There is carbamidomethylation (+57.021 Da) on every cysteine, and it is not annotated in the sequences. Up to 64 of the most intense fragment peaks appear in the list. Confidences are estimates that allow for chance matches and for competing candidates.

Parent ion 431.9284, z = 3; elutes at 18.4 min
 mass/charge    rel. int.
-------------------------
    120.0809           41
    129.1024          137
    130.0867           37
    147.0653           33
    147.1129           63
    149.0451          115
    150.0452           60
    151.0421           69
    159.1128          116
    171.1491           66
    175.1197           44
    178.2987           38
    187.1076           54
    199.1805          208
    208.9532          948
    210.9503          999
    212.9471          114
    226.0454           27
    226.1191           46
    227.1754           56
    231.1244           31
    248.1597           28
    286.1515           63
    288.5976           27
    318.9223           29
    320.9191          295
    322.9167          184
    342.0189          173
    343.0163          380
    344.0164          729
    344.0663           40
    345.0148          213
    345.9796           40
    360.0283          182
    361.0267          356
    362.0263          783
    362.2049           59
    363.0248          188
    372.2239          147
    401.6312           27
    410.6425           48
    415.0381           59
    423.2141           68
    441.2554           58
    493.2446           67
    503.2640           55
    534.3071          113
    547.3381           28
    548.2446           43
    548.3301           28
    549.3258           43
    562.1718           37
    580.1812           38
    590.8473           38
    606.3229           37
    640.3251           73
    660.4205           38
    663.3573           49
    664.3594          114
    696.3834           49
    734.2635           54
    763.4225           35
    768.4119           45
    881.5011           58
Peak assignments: 129.1024 [y1-H2O] | 130.0867 [y1-NH3] | 147.1129 [y1] | 199.1805 [a2] | 227.1754 [b2] | 372.2239 [y3] | 441.2554 [y7(2+)] | 503.2640 [y4] | 534.3071 [y9(2+)] | 590.8473 [y10(2+)] | 640.3251 [y5] | 768.4119 [y6] | 881.5011 [y7]
Plausible peptides:
* LLSVLKHMPQK, probability 90%
Elemental formula: C59H104N16O14S
Theoretical neutral mass: 1292.7639 Da
Mass error: -0.4 ppm
Explained intensity: 13%
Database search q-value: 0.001
Protein: Lipopolysaccharide-responsive and beige-like anchor protein (Lrba, Q9ESE1)
Species: Mus musculus

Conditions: The sample was obtained from Mus musculus. Anti-Myc bead pull-down, SDS-PAGE gel band excision, reduction/alkylation, digestion with trypsin, chymotrypsin or elastase, C18 nanoLC, Orbitrap Fusion Lumos data-dependent MS/MS. Protein digestion was performed with trypsin. The data come from Orbitrap Fusion Lumos.